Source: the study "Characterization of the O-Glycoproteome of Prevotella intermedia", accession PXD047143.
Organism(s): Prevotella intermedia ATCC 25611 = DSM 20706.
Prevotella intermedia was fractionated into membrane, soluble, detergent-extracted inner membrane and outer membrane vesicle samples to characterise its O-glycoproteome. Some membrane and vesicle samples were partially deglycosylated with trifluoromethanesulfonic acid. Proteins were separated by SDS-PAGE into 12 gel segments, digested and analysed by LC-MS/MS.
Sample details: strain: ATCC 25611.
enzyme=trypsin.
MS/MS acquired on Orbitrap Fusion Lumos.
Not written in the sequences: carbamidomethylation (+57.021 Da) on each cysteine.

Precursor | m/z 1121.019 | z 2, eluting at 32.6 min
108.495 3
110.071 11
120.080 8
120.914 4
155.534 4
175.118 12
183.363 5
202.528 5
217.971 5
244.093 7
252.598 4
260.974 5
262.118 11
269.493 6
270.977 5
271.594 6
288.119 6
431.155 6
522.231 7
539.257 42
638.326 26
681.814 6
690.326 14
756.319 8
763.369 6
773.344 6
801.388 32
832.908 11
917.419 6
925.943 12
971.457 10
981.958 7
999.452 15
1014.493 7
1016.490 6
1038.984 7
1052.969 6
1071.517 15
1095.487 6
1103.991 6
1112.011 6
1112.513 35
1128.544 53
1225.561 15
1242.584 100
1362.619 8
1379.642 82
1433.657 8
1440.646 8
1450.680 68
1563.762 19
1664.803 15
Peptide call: FNEGETLAHNGGNVYVGGSYR
Reliability: 99%
Other possibilities: -
Chemical formula: C97H141N29O33
Calculated monoisotopic mass: 2240.0247 Da
Cleavages seen: 14 of 20
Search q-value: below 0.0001
Order taken from the database: F1-N2, G4-E5, N13-V14, G17-Y20
Explained peaks: 175.12 y1+; 539.26 y5+; 638.33 y6+; 801.39 y7+; 1014.49 y9+; 1071.52 y10+; 1128.54 y11+; 1242.58 y12+; 1379.64 y13+; 690.33 y13++; 1450.68 y14+; 1563.76 y15+; 1664.80 y16+; 832.91 y16++; 925.94 y18++; 262.12 b2+; 999.45 b9+; 1440.65 b14+; 522.23 y5-NH3+; 1225.56 y12-NH3+; 1362.62 y13-NH3+; 681.81 y13-NH3++; 1433.66 y14-NH3+; 917.42 y18-NH3++; 431.16 b4-NH3+; 773.34 b7-H2O+; 1095.49 b10-H2O+; 971.46 a9+; 1112.01 precursor-H2O++; 1112.51 precursor-NH3++; 244.09 int(NE); 288.12 int(GET); 110.07 imm. H; 120.08 imm. F